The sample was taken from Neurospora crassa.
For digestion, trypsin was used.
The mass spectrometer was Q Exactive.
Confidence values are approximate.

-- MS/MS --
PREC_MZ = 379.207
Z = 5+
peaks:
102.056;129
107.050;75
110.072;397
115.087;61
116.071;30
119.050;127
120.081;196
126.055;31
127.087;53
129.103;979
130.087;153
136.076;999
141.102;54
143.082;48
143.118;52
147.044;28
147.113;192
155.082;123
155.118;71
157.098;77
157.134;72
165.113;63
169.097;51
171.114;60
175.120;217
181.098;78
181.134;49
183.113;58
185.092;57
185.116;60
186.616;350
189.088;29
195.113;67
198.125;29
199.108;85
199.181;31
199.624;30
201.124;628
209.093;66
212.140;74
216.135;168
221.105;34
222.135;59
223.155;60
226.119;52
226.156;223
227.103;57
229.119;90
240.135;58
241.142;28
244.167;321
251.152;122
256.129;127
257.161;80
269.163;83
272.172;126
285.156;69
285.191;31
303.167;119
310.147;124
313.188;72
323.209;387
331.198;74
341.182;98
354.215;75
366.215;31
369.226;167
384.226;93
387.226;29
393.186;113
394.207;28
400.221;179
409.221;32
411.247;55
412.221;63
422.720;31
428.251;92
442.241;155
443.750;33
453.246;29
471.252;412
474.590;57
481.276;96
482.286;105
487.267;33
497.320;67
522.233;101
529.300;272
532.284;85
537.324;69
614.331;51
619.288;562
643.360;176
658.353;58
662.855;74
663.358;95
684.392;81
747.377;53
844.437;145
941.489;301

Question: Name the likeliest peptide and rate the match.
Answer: SKSPAPPGTKPPKPESMR
ID confidence: 0.99
Could also be: none close

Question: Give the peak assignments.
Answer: 619.288 y5; 471.252 b5; 323.209 internal KPP; 941.489 y8; 175.120 y1; 400.221 b4; 216.135 b2; 442.241 y12+++; 844.437 y7; 102.056 E immonium; 256.129 internal SPA; 310.147 y5++; 303.167 b3; 393.186 y3; 522.233 y4; 481.276 internal PPGTK; 663.358 y12++ iso1; 384.226 internal KSPA; 199.108 b2-NH3; 662.855 y12++; 313.188 internal KSP; 285.156 b3-H2O; 412.221 b9++; 474.590 y13+++; 747.377 y6; 614.331 y11++; 143.082 b3-H2O++; 422.720 y7++; 453.246 b5-H2O; 198.125 b2-H2O

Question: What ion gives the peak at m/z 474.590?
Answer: The ion y13+++ gives the peak at m/z 474.590; it corresponds to the last 13 residues (PPGTKPPKPESMR), charge 3+.

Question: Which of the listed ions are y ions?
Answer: y1, y3, y4, y5, y6, y7, y8, y11, y12 and y13.